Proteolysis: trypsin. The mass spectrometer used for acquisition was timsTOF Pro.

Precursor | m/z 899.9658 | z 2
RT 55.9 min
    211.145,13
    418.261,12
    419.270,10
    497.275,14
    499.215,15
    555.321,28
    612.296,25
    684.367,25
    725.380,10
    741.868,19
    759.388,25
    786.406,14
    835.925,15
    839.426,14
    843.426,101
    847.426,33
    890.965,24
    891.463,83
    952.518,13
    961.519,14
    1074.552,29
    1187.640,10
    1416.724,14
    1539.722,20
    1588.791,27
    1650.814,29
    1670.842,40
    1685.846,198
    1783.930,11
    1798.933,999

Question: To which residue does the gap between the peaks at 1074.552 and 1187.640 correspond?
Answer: For a gap of 113.088, the match is leucine or isoleucine (L/I), with residue mass 113.084.

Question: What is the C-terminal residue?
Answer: Lysine, written K.

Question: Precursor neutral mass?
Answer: 1797.917 Da, calculated as (m/z − 1.00728) × 2.

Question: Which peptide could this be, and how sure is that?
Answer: IPATNDLNLYEHTGLK 99%

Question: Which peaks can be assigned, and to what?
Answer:
418.26	y4
555.32	y5
684.37	y6
847.43	y7
1074.55	y9
1187.64	y10
1416.72	y12
759.39	y13²⁺
1588.79	y14
1685.85	y15
843.43	y15²⁺
211.15	b2
497.28	b5
612.30	b6
725.38	b7
839.43	b8
952.52	b9
741.87	b13²⁺
1539.72	b14
890.97	parent-H2O²⁺
891.46	parent-NH3²⁺
1798.93	parent
499.22	internal PATND

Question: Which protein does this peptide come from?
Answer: Apolipoprotein Bb, tandem duplicate 1 (APOB, A0A674EHA9, Salmo trutta), residues 2982 to 2997.